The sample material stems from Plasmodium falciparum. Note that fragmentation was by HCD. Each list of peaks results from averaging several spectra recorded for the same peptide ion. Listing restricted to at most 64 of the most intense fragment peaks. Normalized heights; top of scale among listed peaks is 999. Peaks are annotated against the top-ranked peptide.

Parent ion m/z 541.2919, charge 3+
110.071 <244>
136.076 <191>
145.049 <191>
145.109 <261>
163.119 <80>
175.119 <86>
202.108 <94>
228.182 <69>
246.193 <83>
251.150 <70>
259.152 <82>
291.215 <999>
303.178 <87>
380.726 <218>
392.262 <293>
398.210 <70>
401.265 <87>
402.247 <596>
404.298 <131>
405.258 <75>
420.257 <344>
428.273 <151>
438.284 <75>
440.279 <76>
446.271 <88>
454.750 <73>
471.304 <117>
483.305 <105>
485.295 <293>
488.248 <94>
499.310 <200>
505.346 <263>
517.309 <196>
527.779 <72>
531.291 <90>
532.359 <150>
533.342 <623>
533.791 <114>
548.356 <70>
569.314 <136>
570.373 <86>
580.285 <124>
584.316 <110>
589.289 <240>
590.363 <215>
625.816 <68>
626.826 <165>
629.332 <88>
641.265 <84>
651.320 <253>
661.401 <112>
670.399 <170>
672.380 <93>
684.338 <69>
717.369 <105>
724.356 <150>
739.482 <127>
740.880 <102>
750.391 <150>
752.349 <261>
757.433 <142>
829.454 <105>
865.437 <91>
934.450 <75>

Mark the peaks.
110.071: imm H; 136.076: imm Y; 145.109: intact tag; 251.150: int(HL); 259.152: b1; 291.215: y1; 402.247: y2-H2O; 420.257: y2; 533.342: y3; 589.289: b4; 625.816: y9 2+; 670.399: y4; 724.356: a5; 752.349: b5; 757.433: y5; 865.437: b6; 934.450: b7-H2O

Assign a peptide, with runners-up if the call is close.
(+144.10)-NIC(+57.02)GYISHLEK(+144.10)
Assignment confidence: almost certain

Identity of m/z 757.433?
The m/z 757.433 peak is y5, meaning the last 5 residues (SHLEK), charge 1+.